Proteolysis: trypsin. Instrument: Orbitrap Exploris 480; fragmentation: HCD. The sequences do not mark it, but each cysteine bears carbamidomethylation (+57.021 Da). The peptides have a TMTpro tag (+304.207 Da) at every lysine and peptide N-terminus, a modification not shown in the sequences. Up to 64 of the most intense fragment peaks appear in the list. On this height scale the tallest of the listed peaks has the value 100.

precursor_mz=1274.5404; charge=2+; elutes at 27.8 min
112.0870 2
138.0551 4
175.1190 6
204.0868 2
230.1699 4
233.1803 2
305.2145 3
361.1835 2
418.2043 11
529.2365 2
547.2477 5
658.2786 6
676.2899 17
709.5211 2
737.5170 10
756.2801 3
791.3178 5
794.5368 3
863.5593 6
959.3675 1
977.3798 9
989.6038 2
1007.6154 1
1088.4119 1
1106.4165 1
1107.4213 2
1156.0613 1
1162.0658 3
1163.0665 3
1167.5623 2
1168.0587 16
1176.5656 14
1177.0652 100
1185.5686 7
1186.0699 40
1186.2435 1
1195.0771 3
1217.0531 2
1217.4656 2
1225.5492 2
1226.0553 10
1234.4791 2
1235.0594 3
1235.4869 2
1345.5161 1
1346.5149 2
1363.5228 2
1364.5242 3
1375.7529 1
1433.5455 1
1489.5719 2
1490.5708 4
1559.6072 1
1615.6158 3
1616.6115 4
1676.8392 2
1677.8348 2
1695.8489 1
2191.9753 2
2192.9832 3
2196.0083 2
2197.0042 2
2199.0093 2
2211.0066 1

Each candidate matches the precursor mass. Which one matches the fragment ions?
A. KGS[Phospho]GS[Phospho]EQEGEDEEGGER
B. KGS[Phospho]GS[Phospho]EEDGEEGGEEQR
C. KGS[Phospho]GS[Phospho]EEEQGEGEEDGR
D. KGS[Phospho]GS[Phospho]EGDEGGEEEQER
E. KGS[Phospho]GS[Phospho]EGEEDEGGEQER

Result: A, KGS[Phospho]GS[Phospho]EQEGEDEEGGER. The b and y ion matches total 12 for A, 6 for B, 7 for C, 6 for D and 6 for E.

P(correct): 0.99
What each peak is:
175.12: y1
361.18: y3
418.20: y4
547.25: y5
676.29: y6
791.32: y7
977.38: y9
1106.42: y10
1234.48: y11
1363.52: y12
737.52: b1
794.54: b2
529.24: y5-H2O
658.28: y6-H2O
959.37: y9-H2O
1088.41: y10-H2O
1217.47: y11-NH3
1345.52: y12-H2O
1489.57: y14-H3PO4
863.56: b3-H3PO4
709.52: a1
1225.55: precursor-H3PO4(2+)
112.09: immonium R-NH3
305.21: whole tag
1235.49: y11 isotope
1346.51: y12-H2O isotope
1490.57: y14-H3PO4 isotope